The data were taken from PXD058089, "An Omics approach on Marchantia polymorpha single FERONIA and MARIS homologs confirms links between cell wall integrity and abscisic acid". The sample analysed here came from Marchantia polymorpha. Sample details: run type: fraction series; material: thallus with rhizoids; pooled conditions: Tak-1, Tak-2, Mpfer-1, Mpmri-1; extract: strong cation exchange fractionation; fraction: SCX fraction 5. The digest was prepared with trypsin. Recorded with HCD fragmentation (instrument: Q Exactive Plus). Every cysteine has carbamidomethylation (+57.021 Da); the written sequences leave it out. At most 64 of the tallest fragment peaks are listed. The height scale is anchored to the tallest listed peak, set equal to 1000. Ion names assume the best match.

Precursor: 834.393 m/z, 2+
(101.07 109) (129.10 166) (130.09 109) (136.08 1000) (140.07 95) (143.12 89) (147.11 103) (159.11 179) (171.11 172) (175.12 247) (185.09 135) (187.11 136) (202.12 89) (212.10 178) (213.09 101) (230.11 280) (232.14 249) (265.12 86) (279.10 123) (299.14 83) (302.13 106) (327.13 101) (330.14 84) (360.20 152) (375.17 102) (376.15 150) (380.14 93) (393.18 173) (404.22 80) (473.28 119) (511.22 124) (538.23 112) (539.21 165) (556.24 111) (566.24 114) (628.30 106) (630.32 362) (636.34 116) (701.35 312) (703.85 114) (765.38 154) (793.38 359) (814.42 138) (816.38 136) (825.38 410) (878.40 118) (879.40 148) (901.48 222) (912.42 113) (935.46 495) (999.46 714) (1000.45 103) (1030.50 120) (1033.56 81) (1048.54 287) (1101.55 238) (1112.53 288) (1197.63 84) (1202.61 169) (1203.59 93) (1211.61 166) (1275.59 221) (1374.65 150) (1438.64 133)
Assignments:
136.08 → immonium Y
999.46 → y8
935.46 → y8-CH4SO
825.38 → prec-H2O++
1112.53 → y9
1048.54 → y9-CH4SO
230.11 → b2
232.14 → y2
175.12 → y1
1275.59 → y10
212.10 → b2-H2O
393.18 → b3
1211.61 → y10-CH4SO
539.21 → b4-NH3
765.38 → y6
360.20 → y3
376.15 → b3-NH3
1438.64 → y11
511.22 → int YISM[+15.9949]
473.28 → y4
636.34 → y5
912.42 → y7
538.23 → b4-H2O
556.24 → b4
101.07 → a1
375.17 → b3-H2O
213.09 → b2-NH3
327.13 → int YY
202.12 → a2
265.12 → int TY
299.14 → int YY-CO
Suggested sequence: QTYYISM[+15.9949]EYLQGR
Confidence: 0.99
Could also be: none
Monoisotopic mass: 1666.7661 Da
Explained intensity: 59%
Backbone bonds with an ion: 11 of 12
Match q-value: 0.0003
From protein: Alpha-1,4 glucan phosphorylase (AXG93_1335s1250, A0A176W7D3)
Species: Marchantia polymorpha
Neutral mass: 1666.771 Da
Stretches of unproven order: Q1-T2